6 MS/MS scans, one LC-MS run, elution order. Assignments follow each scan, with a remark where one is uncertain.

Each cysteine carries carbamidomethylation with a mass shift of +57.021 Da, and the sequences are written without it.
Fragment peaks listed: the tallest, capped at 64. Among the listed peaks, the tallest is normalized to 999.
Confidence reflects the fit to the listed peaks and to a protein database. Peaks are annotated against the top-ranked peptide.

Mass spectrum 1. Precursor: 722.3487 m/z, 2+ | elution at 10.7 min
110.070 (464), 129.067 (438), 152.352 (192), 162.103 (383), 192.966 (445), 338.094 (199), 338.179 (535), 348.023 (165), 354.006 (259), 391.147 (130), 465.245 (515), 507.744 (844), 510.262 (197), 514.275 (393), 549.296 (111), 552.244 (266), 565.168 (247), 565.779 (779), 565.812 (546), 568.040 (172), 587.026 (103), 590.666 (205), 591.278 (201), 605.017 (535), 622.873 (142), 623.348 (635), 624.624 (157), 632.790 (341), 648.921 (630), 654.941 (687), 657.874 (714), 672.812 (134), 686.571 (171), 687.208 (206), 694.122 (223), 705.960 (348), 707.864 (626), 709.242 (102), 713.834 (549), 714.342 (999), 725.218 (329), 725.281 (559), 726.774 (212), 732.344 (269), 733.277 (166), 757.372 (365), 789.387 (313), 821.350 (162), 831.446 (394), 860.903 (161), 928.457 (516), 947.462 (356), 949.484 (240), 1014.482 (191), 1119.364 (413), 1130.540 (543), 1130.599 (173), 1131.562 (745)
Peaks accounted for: y2 +YR 338.179; y4 +TA 510.262; y5 +I 623.348; y7 +HA 831.446; y10 +PSD 1130.540; y10++ 565.779; b2 +AG 129.067; b9 821.350; y8-H2O 928.457; b8-NH3 733.277; precursor-NH3++ 713.834; imm H 110.070
Sequences that fit:
1. AGANPSDHAITAYR	fairly high, 90%
Monoisotopic mass: 1442.6902 Da; Backbone bonds with an ion: 6 of 13; Protein's organism: Equus caballus

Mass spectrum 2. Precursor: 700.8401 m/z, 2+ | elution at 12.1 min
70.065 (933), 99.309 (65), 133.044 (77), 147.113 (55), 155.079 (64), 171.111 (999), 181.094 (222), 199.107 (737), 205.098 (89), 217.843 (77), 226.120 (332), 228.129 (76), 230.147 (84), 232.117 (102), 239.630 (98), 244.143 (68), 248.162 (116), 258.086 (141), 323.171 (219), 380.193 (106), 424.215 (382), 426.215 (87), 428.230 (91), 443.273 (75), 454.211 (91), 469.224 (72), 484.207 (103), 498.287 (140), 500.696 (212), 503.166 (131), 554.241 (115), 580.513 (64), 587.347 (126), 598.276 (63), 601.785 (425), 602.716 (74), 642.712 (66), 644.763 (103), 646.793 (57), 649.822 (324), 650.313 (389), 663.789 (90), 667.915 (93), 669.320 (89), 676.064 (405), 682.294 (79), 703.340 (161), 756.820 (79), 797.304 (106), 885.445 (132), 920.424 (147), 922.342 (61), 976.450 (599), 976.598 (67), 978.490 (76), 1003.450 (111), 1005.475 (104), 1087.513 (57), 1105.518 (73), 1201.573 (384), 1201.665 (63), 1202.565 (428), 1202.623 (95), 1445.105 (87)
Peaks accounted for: none
Sequences that fit: unidentified

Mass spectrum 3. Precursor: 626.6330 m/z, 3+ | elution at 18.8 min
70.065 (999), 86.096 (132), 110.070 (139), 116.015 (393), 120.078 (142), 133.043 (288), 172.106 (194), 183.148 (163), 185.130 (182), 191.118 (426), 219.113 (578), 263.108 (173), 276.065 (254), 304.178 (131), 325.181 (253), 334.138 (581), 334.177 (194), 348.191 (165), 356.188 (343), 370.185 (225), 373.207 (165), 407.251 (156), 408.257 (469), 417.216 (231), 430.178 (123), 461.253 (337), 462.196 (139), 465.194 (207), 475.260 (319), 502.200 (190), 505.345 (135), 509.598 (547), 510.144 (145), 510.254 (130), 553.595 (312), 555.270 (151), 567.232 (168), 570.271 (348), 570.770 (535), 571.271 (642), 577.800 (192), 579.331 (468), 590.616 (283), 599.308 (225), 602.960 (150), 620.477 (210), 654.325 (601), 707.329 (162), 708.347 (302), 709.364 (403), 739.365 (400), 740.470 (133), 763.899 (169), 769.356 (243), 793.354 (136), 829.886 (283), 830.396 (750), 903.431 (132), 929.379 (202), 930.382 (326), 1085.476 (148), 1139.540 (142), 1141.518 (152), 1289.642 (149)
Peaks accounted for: y5 654.325; y6 +D 769.356; y7 +C 929.379; y7++ 465.194; y9 +PL 1139.540; y9++ 570.271; b3 +RHL 407.251; b5 +AT 579.331; b6 +C 739.365; b6++ 370.185; b8++ +PL 475.260; b9++ +C 555.270; int. ATCP 430.178; imm P 70.065; imm L/I 86.096; imm H 110.070; imm F 120.078; imm C(cam) 133.043
Sequences that fit:
1. RHLATCPLCDFCSLK	fairly high, 90%
Monoisotopic mass: 1876.8746 Da; Backbone bonds with an ion: 6 of 14; Protein's organism: Equus caballus

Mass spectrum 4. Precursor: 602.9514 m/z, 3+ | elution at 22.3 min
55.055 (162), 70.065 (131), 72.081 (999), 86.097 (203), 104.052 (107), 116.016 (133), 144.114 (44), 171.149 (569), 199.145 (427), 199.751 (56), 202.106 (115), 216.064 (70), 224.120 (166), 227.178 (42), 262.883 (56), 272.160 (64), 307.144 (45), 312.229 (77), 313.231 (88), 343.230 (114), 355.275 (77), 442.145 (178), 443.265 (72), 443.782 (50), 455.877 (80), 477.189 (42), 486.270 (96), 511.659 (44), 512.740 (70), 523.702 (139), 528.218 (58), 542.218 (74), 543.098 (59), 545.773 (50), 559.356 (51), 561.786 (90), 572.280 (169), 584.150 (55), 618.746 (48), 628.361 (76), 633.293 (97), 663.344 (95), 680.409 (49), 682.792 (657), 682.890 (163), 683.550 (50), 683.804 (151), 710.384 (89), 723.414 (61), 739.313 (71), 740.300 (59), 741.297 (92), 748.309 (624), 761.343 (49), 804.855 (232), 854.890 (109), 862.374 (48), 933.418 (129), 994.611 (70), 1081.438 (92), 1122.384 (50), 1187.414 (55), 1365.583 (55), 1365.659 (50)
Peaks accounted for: y2 +CK 307.144; y5 +HCH 741.297; y8 +GPW 1081.438; y10++ +PW 682.792; y11++ +M 748.309; y12++ +L 804.855; b2 +VV 199.145; b3 +L 312.229; b4 +M 443.265; a2 171.149; imm P 70.065; imm V 72.081; imm L/I 86.097; imm M 104.052
Sequences that fit:
1. VVLMPWGPWHCHCK	fairly high, 90%
Monoisotopic mass: 1805.8316 Da; Backbone bonds with an ion: 6 of 13

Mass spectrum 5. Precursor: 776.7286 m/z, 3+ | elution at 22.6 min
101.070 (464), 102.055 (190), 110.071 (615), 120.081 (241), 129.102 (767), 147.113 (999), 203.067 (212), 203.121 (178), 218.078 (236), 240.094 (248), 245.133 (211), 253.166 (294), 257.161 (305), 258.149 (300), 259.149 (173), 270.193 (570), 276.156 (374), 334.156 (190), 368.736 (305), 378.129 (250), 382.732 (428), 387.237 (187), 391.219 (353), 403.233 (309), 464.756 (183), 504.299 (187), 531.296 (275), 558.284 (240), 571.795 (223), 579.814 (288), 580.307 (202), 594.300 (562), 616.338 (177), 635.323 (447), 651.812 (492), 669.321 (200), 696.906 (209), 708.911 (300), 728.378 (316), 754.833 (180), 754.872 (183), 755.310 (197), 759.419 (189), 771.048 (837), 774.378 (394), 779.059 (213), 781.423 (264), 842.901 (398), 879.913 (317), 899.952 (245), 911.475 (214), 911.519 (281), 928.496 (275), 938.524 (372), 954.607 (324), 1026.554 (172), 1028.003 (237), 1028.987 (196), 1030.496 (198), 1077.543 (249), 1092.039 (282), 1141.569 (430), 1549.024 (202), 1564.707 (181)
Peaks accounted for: y1 +K 147.113; y4 +GAQ 403.233; y5 +Q 531.296; y7 +HI 781.423; y7++ 391.219; y8 +F 928.496; y8++ 464.756; y10++ +QM 594.300; y11++ +D 651.812; y13 +FD 1564.707; b2 +IR 270.193; b4 +PH 504.299; b6++ +IF 382.732; b7 +F 911.519; b8 +D 1026.554; b9 +D 1141.569; b10++ +Q 635.323; b12++ +MF 774.378; b13++ +H 842.901; y1-H2O 129.102; y2-H2O 257.161; y2-NH3 258.149; y8-NH3 911.475; b2-NH3 253.166; precursor-NH3+++ 771.048; int. FDD 378.129; imm Q 101.070; imm H 110.071; imm F 120.081
Sequences that fit:
1. IRPHIFFDDQMFHIQGAQK	high, 99%
Monoisotopic mass: 2327.1633 Da; Backbone bonds with an ion: 13 of 18; Protein's organism: Equus caballus

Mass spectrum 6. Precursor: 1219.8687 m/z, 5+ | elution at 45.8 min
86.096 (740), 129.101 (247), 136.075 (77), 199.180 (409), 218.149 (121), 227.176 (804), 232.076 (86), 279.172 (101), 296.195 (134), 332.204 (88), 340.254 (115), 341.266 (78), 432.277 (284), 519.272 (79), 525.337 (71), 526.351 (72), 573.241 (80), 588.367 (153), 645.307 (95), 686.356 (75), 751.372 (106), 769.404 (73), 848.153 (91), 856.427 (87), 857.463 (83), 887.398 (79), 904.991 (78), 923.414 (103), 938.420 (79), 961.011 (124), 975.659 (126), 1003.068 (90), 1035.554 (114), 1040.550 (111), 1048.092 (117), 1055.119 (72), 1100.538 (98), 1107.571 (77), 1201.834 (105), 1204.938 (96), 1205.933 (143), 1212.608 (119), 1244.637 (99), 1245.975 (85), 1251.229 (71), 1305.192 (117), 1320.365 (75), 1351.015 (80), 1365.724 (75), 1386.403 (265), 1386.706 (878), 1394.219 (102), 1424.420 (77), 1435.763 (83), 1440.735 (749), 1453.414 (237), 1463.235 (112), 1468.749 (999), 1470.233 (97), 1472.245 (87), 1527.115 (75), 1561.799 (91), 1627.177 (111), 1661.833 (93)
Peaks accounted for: none
Sequences that fit: unknown

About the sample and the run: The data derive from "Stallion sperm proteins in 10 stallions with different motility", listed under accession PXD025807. Sample origin: Equus caballus. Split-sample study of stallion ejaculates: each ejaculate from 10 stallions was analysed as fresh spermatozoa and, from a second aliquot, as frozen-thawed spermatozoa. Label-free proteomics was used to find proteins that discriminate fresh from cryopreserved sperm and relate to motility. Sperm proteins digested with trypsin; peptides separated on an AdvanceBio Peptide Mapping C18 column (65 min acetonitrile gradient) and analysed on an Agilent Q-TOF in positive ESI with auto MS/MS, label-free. Conditions of this sample: material: spermatozoa; method: reversed-phase UHPLC, positive ESI, Q-TOF, auto MS/MS, label-free. Peptides were produced with trypsin as the protease. These are CID spectra.